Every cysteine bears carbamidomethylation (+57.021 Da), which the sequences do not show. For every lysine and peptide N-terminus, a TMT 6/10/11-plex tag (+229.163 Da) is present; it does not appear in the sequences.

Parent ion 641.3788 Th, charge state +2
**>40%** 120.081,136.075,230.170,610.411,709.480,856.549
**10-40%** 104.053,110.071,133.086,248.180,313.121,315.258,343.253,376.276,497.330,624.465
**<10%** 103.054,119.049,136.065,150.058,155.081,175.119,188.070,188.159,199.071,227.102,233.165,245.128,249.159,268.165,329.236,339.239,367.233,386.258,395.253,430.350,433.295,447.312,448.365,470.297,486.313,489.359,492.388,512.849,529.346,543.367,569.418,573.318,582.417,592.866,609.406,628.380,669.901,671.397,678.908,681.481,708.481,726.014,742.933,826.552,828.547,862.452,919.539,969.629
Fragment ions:
ion	m/z
y1	150.058
y2	313.121
b1	343.253
b3	497.330
b4	610.411
b5	709.480
b6	856.549
b7	969.629
a1	315.258
a4	582.417
a5	681.481
PG internal	155.081
PGL internal	268.165
PGLV internal	367.233
M immonium	104.053
F immonium	120.081
Y immonium	136.075
intact tag	230.170
Peptide candidates: {"LPGLVFLYM": "almost certain, 99%"}
PTMs: only the fixed ones
Molecular formula: C61[13C]4H101N10[15N]O13S
Mass error: +1.9 ppm
Intensity explained: 69%
Backbone bonds with an ion: 7 of 8
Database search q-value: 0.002
Organism: Homo sapiens
Peptide ends: one end was not made by the enzyme
Residues whose order the peaks leave open: P2-G3

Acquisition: The sample was prepared from Homo sapiens. Quantitative proteomics comparing synovial tissue from rheumatoid arthritis and osteoarthritis patients undergoing joint replacement. Patient samples were pooled into three groups per disease, TMT-labelled, combined into one multiplex and fractionated by high pH reversed phase; each run is one fraction of the mixed sample. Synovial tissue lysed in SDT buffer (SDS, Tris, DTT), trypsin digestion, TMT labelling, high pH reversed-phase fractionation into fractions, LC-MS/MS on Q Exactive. Recorded for this sample: run type: fraction series; material: synovial tissue; mixed groups: rheumatoid arthritis pools and osteoarthritis pools; extract: high pH reversed-phase peptide fraction. For digestion, trypsin was used. The instrument in this experiment was Q Exactive; ions were fragmented by HCD.